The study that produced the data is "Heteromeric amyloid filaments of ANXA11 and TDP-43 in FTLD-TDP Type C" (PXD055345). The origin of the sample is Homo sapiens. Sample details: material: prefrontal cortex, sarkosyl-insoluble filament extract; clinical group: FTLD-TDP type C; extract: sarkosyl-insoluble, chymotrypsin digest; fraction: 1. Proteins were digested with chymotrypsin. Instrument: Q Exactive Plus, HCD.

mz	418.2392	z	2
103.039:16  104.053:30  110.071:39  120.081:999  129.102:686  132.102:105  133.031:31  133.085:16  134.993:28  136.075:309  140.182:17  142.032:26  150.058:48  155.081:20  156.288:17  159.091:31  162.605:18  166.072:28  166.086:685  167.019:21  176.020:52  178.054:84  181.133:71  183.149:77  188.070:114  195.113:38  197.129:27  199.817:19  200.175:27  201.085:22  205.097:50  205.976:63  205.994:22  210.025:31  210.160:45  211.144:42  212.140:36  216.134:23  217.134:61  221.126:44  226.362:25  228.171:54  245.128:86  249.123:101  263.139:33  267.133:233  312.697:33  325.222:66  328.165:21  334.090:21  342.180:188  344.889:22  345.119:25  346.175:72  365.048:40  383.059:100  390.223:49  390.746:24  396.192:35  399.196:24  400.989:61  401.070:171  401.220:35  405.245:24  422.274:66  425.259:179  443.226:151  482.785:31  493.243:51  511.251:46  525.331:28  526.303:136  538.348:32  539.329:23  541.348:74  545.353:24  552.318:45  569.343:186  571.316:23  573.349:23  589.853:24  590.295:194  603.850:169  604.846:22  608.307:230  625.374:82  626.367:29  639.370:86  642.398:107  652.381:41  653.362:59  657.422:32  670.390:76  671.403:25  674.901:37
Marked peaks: 120.081 -> immonium F, 166.086 -> y1, 195.113 -> PP internal, 197.129 -> VP internal, 200.175 -> a2, 210.160 -> b2-H2O, 211.144 -> b2-NH3, 217.134 -> PF-CO internal, 228.171 -> b2, 245.128 -> PF internal, 249.123 -> y2-H2O, 267.133 -> y2, 325.222 -> b3, 328.165 -> PFT-H2O internal, 342.180 -> PPF internal, 346.175 -> PFT internal, 396.192 -> y3-H2O, 405.245 -> b4-NH3, 422.274 -> b4, 443.226 -> PPFT internal, 493.243 -> y4-H2O, 511.251 -> y4, 541.348 -> a5, 552.318 -> b5-NH3, 569.343 -> b5, 590.295 -> y5-H2O, 608.307 -> y5, 642.398 -> a6, 652.381 -> b6-H2O, 653.362 -> b6-NH3, 670.390 -> b6
Likeliest peptide: KVPPFTF
Match confidence: secure
PTMs: none
Elemental formula: C43H62N8O9
Theoretical neutral mass: 834.4640 Da
Mass error: -0.2 ppm
Share of listed intensity explained: 52%
Taxon: Homo sapiens
Order taken from the database: K1-V2